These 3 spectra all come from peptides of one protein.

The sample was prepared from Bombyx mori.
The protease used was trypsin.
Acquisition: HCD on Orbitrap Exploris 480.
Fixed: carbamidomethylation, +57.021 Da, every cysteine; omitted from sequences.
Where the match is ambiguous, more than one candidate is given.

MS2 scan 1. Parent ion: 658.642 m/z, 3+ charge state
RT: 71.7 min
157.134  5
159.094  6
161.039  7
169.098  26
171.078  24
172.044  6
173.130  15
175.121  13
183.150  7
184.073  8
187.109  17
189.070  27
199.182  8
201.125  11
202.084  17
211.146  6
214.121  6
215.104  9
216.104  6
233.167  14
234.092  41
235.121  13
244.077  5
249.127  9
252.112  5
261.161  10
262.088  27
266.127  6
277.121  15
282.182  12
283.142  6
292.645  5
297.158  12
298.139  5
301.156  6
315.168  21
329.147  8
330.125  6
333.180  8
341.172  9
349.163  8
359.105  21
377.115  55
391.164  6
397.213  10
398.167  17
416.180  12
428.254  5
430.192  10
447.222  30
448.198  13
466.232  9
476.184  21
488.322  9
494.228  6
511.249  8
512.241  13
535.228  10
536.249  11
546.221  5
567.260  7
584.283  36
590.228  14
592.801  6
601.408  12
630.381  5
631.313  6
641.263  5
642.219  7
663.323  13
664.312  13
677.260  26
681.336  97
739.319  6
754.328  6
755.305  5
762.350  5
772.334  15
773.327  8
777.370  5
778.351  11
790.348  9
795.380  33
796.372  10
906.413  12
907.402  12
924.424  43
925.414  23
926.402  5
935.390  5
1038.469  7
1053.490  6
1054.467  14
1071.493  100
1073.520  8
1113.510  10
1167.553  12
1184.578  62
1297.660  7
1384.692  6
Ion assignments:
333.180  y3
447.222  y4
584.283  y5
292.645  y5 2+
681.336  y6
341.172  y6 2+
795.380  y7
924.424  y8
1071.493  y9
536.249  y9 2+
1184.578  y10
1297.660  y11
1384.692  y12
262.088  b2
377.115  b3
476.184  b4
590.228  b5
677.260  b6
790.348  b7
315.168  y3-H2O
430.192  y4-NH3
567.260  y5-NH3
663.323  y6-H2O
664.312  y6-NH3
777.370  y7-H2O
778.351  y7-NH3
906.413  y8-H2O
907.402  y8-NH3
1053.490  y9-H2O
1054.467  y9-NH3
1167.553  y10-NH3
244.077  b2-H2O
359.105  b3-H2O
772.334  b7-H2O
234.092  a2
762.350  a7
173.130  internal SI-CO
184.073  internal NS-H2O
187.109  internal DV-CO
201.125  internal SI
202.084  internal NS
214.121  internal VN
215.104  internal DV
233.167  internal IF-CO
235.121  internal PH
249.127  internal FE-CO
252.112  internal HN
261.161  internal IF
277.121  internal FE
329.147  internal DVN
349.163  internal NPH
391.164  internal FEN
416.180  internal DVNS
428.254  internal NSII
535.228  internal PHNGE
First choice: CTDVNSIIFENPHNGEK
Certainty: 99%

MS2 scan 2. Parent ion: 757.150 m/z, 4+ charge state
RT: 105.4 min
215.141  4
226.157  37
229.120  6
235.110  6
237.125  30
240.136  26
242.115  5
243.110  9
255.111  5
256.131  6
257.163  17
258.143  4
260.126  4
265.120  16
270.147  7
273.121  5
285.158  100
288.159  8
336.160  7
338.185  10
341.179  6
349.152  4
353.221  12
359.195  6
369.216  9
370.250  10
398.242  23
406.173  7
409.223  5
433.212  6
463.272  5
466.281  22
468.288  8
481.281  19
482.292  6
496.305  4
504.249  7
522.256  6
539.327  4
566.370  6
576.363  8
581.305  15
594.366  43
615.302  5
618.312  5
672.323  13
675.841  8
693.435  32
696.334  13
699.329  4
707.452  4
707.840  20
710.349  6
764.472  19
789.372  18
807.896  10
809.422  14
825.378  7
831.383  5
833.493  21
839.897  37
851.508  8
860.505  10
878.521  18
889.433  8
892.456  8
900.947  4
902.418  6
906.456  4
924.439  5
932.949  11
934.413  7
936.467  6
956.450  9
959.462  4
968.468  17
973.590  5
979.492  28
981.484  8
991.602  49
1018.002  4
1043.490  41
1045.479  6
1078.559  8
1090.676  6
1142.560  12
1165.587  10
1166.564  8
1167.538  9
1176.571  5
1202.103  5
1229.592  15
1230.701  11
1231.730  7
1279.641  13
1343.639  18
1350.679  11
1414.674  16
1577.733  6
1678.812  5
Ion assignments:
338.185  y2
466.281  y3
581.305  y4
696.334  y5
809.422  y6
956.450  y7
1043.490  y8
1142.560  y9
1229.592  y10
615.302  y10 2+
1343.639  y11
672.323  y11 2+
1414.674  y12
707.840  y12 2+
1577.733  y13
789.372  y13 2+
839.897  y14 2+
889.433  y15 2+
932.949  y16 2+
968.468  y17 2+
1018.002  y18 2+
1202.103  y22 2+
285.158  b3
398.242  b4
878.521  b9
991.602  b10
496.305  b10 2+
1090.676  b11
892.456  y7-CH4SO
979.492  y8-CH4SO
1078.559  y9-CH4SO
1165.587  y10-CH4SO
1279.641  y11-CH4SO
1350.679  y12-CH4SO
675.841  y12-CH4SO 2+
699.329  y12-NH3 2+
807.896  y14-CH4SO 2+
831.383  y14-NH3 2+
900.947  y16-CH4SO 2+
924.439  y16-NH3 2+
936.467  y17-CH4SO 2+
959.462  y17-H2O 2+
860.505  b9-H2O
973.590  b10-H2O
257.163  a3
370.250  a4
226.157  internal PK
229.120  internal LD
235.110  internal YA
237.125  internal TY-CO
255.111  internal ANS-H2O
256.131  internal PAS
265.120  internal TY
270.147  internal SVT-H2O
273.121  internal ANS
288.159  internal SVT
336.160  internal TYA
349.152  internal YAN
359.195  internal ASVT
369.216  internal PASL
468.288  internal PASLV
481.281  internal PKPAS
539.327  internal PASLVA
594.366  internal PKPASL
First choice: GNLIPKPASLVASVTYANSVSM(ox)LDDKYR
Certainty: 99%

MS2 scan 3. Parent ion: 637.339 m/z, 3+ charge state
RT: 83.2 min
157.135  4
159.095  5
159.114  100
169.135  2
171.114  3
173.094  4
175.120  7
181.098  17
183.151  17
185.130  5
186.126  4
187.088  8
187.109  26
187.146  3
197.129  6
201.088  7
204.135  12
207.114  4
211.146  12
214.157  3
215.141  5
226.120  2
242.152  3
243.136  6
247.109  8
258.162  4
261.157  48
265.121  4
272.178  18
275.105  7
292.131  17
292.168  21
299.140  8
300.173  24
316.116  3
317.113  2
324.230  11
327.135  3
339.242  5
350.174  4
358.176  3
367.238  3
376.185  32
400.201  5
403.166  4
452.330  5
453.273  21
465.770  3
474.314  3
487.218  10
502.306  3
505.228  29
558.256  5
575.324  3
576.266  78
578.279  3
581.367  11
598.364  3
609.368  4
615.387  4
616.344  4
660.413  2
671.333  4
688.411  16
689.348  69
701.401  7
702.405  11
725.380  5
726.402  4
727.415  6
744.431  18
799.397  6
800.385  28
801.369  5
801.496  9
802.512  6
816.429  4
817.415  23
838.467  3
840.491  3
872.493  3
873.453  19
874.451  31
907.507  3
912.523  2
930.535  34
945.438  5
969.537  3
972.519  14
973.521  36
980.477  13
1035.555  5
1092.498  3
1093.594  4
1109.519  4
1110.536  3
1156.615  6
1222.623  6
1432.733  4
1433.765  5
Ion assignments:
204.135  y2
261.157  y3
376.185  y4
505.228  y5
576.266  y6
689.348  y7
817.415  y8
980.477  y9
1109.519  y10
1432.733  y13
187.109  b2
350.174  b3
575.324  b5
688.411  b6
801.496  b7
930.535  b8
465.770  b8 2+
1093.594  b9
186.126  y2-H2O
358.176  y4-H2O
487.218  y5-H2O
558.256  y6-H2O
671.333  y7-H2O
799.397  y8-H2O
800.385  y8-NH3
400.201  y8-H2O 2+
1092.498  y10-NH3
912.523  b8-H2O
816.429  b14-H2O 2+
873.453  b16-H2O 2+
159.114  a2
660.413  a6
157.135  internal LA-CO
173.094  internal AE-CO
183.151  internal PI-CO
185.130  internal LA
201.088  internal AE
211.146  internal PI
214.157  internal QL-CO
215.141  internal LE-CO
242.152  internal QL
243.136  internal LE
292.131  internal YQ
292.168  internal YK
316.116  internal AED
324.230  internal PIL
339.242  internal KPI
452.330  internal KPIL
453.273  internal PILE
502.306  internal YKPI
First choice: SVYKPILEYQLAEDGGK
Certainty: 99%

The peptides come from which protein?
Apolipophorin protein (I, G1UIS8).